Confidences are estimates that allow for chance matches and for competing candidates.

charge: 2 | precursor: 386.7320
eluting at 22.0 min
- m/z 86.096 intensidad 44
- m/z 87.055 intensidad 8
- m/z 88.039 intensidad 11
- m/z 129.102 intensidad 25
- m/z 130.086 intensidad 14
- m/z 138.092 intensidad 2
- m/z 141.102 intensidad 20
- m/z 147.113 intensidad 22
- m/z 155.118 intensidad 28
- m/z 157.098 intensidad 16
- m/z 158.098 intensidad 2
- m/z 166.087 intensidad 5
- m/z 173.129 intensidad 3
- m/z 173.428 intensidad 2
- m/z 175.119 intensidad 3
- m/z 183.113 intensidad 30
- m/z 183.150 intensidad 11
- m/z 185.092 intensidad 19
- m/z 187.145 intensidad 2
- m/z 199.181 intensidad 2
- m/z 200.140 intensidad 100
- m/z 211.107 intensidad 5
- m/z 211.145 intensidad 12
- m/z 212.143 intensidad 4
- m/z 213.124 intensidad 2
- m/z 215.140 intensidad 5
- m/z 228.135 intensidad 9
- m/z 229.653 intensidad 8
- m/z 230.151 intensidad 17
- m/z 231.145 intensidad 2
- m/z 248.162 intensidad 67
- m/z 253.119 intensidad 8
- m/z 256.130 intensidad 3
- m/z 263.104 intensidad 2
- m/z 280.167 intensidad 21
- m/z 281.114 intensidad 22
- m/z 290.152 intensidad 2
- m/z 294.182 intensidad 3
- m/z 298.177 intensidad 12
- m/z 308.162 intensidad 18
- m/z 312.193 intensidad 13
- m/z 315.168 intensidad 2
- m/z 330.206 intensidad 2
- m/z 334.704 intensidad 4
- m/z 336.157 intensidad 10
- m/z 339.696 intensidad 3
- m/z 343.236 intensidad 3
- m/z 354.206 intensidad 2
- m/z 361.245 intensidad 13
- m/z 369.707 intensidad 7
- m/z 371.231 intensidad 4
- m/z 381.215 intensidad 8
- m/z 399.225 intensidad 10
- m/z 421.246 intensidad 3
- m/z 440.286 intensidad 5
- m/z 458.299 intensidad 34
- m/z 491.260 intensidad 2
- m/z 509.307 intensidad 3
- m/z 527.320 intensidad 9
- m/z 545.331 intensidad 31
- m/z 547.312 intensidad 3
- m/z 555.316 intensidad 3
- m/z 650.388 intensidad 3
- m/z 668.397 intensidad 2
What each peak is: y_1 (147.11); y_2 (248.16); y_3 (361.25); y_4 (458.30); y_4^2 (229.65); y_5 (545.33); b_2 (228.14); b_3 (315.17); y_1-H2O (129.10); y_1-NH3 (130.09); y_2-H2O (230.15); y_3-H2O (343.24); y_4-H2O (440.29); y_5-H2O (527.32); b_2-NH3 (211.11); a_1 (87.06); a_2 (200.14); internal-SP-CO (157.10); internal-PL-CO (183.15); internal-SP (185.09); internal-LT-CO (187.15); internal-PL (211.15); internal-LT (215.14); internal-ISP-H2O (280.17); internal-PLT-H2O (294.18); internal-ISP (298.18); internal-PLT (312.19); internal-SPLT (399.23); L/I immonium (86.10)
Best match: NISPLTK (confident, 99%)
Molecular formula: C34H61N9O11
Theoretical neutral mass: 771.4491 Da
Intensity explained: 70%
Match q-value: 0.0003
Protein: Glucose-1-phosphate adenylyltransferase, GlgD subunit (glgD, D5RDM0)
Measured neutral mass: 771.449 Da
Residues the ladder does not order: N1-I2

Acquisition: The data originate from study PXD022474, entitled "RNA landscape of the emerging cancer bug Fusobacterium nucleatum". organism=Fusobacterium nucleatum subsp. nucleatum ATCC 23726. Conditions of this sample: strain: ATCC 23726. Proteins were subjected to digestion with trypsin. Setup: Orbitrap Fusion, HCD.